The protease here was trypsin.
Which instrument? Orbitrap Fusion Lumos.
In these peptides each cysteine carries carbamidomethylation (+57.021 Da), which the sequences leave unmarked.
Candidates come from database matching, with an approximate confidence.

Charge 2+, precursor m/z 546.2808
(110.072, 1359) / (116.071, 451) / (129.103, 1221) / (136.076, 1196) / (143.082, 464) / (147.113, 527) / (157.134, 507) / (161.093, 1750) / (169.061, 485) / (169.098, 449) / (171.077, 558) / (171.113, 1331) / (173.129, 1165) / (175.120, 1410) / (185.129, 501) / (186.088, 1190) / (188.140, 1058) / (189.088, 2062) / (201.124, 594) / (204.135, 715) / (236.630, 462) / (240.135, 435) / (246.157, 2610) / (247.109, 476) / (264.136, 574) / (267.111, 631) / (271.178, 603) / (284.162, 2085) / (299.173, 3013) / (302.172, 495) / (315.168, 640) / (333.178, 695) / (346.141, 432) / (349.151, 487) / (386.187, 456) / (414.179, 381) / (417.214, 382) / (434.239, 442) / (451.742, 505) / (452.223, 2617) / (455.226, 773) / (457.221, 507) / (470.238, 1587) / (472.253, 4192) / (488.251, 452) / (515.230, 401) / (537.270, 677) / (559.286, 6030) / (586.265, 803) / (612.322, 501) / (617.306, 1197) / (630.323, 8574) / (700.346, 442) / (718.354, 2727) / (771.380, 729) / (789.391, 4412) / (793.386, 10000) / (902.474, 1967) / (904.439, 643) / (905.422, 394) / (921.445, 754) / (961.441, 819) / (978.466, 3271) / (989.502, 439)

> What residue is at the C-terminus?
R (arginine).

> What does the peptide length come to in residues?
Peptide length = 10 residues.

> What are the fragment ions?
136.076 [immonium Y] | 171.113 [b2] | 175.120 [y1] | 186.088 [internal-GQ] | 246.157 [y2] | 271.178 [a3] | 299.173 [b3] | 349.151 [internal-GQY] | 452.223 [y8-18^2] | 455.226 [y4-17] | 472.253 [y4] | 537.270 [prec-18^2] | 559.286 [y5] | 630.323 [y6] | 793.386 [y7] | 921.445 [y8] | 961.441 [y9-17] | 978.466 [y9]

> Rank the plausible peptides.
LGQYASPEAR
Estimated confidence: very strong, 99%
Likely also present: TSLATFHEGK [z=2] - 147.113 [y1] | 189.088 [b2] | 204.135 [y2] | 302.172 [b3] | 333.178 [y3] | 470.238 [y4] | 617.306 [y5] | 718.354 [y6] | 789.391 [y7] | 902.474 [y8] | 989.502 [y9]